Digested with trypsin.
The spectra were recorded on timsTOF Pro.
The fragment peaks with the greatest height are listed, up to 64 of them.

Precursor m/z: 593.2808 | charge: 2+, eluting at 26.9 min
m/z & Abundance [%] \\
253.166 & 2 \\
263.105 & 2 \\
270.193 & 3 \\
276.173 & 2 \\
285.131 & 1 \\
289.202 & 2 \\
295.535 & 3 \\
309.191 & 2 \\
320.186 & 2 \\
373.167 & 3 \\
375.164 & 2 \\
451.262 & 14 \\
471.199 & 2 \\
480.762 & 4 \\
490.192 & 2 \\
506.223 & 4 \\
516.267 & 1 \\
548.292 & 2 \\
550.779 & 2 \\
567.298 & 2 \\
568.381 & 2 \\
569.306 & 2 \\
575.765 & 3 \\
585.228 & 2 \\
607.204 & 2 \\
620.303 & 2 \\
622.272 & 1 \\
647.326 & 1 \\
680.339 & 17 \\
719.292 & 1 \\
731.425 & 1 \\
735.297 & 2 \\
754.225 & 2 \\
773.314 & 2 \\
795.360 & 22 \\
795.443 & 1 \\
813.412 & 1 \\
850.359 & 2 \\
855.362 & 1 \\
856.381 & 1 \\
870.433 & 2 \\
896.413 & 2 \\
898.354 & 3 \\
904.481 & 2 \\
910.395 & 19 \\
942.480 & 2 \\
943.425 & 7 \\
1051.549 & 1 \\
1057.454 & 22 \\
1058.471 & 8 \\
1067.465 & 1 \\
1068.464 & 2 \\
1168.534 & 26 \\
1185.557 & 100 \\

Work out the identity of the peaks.
y3 at 451.262, y5 at 680.339, y6 at 795.360, y7 at 910.395, y8 at 1057.454, b2 at 276.173, b4 at 506.223, b6 at 735.297, b7 at 898.354, y2-H2O at 270.193, y4-H2O at 548.292, precursor at 1185.557

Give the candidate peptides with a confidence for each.
1. KFDDNDYLR | 99%

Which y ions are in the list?
y3, y5, y6, y7 and y8.

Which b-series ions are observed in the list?
b2, b4, b6 and b7.

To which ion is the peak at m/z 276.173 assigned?
m/z: 276.173 | Ion: b2 | Description: the first 2 residues (KF), charge 1+